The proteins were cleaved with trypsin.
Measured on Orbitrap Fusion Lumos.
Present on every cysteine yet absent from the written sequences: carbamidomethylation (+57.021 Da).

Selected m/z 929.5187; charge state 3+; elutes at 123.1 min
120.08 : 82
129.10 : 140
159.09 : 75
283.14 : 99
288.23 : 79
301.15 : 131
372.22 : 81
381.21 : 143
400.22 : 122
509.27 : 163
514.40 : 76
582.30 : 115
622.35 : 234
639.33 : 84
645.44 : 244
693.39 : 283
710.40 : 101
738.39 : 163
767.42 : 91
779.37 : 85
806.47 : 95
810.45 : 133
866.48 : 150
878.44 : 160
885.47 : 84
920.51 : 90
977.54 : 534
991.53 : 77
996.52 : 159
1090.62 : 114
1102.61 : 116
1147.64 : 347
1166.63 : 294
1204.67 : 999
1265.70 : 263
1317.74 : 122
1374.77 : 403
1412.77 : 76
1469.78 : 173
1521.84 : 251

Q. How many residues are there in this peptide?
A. It contains 27 residues.

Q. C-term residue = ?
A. K = lysine.

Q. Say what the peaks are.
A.
y3 +YAK 381.21
y4 +Q 509.27
y5 +L 622.35
y6 +A 693.39
y7 +L 806.47
y8 +N 920.51
y9 +G 977.54
y10 +L 1090.62
y11 +G 1147.64
y12 +G 1204.67
y13 +I 1317.74
y14 +G 1374.77
y15 +F 1521.84
b3 +VSN 301.15
b4 +V 400.22
b8 810.45
b9 +W 996.52
b11 +LG 1166.63
b12 +V 1265.70
b13 +F 1412.77
b14 +G 1469.78
y1-18 129.10
b3-18 283.14
a4 372.22
internal PGQWL 582.30
immonium F 120.08
immonium W 159.09

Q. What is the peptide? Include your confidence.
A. VSNVKPGQWLGVFGIGGLGNLALQYAK (confidence 99%)

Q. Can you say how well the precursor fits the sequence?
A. Using the theoretical m/z of 929.5166, one obtains an error of +2.3 ppm.

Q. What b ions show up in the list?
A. b3, b4, b8, b9, b11, b12, b13 and b14.

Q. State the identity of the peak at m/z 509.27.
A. The peak at m/z 509.27 is assigned to y4, which represents the last 4 residues (QYAK), charge 1+.